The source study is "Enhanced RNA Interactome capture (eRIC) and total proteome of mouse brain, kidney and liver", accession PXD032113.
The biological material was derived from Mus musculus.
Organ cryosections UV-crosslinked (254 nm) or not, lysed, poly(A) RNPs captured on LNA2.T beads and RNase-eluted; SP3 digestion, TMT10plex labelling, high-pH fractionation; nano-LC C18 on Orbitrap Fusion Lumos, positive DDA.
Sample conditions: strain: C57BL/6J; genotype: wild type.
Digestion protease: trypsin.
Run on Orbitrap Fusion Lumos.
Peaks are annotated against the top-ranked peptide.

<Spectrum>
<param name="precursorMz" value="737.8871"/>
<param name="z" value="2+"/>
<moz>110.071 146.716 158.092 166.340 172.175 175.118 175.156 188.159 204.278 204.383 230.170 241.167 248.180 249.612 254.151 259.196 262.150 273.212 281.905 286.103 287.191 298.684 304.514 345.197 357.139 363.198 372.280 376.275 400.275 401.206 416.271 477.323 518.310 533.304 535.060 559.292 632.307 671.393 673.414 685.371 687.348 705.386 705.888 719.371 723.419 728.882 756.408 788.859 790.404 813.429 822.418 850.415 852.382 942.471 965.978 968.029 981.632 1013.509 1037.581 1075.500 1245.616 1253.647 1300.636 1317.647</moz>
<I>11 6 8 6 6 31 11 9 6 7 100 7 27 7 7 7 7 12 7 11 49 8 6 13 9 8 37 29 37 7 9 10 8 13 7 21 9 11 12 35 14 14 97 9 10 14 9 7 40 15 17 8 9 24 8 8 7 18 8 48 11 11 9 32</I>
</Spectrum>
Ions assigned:
| m/z | ion |
|---|---|
| 158.092 | y1-NH3 |
| 175.118 | y1 |
| 230.170 | intact tag |
| 259.196 | a1 |
| 262.150 | y2 |
| 286.103 | internal P(ox)GD |
| 287.191 | b1 |
| 357.139 | internal P(ox)GDA |
| 363.198 | y3 |
| 372.280 | a2 |
| 400.275 | b2 |
| 533.304 | y5 |
| 685.371 | b5 |
| 719.371 | y7 |
| 728.882 | prec-H2O^2 |
| 756.408 | b6 |
| 790.404 | y8 |
| 813.429 | b7 |
| 942.471 | b8 |
| 1013.509 | b9 |
| 1075.500 | y11 |
Peptide candidates: {"(tmt)-GLP(ox)GDAGEAVTSR": 0.70}
Observed mass: 1473.760 Da